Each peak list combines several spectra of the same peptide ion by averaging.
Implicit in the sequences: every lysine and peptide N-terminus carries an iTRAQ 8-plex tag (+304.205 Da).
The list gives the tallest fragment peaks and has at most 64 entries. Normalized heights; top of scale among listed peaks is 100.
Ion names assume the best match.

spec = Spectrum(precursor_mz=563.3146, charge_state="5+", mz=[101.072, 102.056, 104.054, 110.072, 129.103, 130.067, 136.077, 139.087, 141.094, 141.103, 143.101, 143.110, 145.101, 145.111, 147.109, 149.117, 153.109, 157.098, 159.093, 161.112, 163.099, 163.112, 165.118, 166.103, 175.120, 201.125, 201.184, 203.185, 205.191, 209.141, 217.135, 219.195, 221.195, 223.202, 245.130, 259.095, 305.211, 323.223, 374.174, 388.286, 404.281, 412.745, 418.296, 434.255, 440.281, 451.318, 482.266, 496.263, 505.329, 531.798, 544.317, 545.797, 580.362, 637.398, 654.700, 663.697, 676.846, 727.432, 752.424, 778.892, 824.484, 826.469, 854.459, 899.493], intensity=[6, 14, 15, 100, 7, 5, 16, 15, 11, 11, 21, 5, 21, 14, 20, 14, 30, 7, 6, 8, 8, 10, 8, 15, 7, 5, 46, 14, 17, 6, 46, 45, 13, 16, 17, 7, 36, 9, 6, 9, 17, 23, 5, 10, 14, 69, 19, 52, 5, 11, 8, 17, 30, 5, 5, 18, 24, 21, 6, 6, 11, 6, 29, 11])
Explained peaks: 451.318 -> y1 | 580.362 -> y2 | 727.432 -> y3 | 824.484 -> y4 | 412.745 -> y4(2+) | 404.281 -> b1 | 505.329 -> b2 | 854.459 -> b5 | 496.263 -> b6(2+) | 545.797 -> b7(2+) | 676.846 -> b9(2+) | 778.892 -> b11(2+) | 663.697 -> b12(3+) | 826.469 -> a5 | 374.174 -> int. PFE | 637.398 -> int. FGK | 752.424 -> int. DFGK | 102.056 -> immonium E | 110.072 -> immonium H | 136.077 -> immonium Y | 305.211 -> tag ion
Proposed peptide: VTYGEHVFDFGKPFEK, probability 0.99
Modified residues: only the fixed ones
Elemental formula: C112[13C]21H198N29[15N]3O34
Calculated monoisotopic mass: 2811.5364 Da
Share of listed intensity explained: 46%
Source protein: Lysine--tRNA ligase, heat inducible (lysU, P0A8N5)
Taxon: Escherichia coli
Order not shown by the fragments: Y3-E5, F8-D9, F10-G11

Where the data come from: Organism(s): Escherichia coli. MS/MS fragmentation: HCD.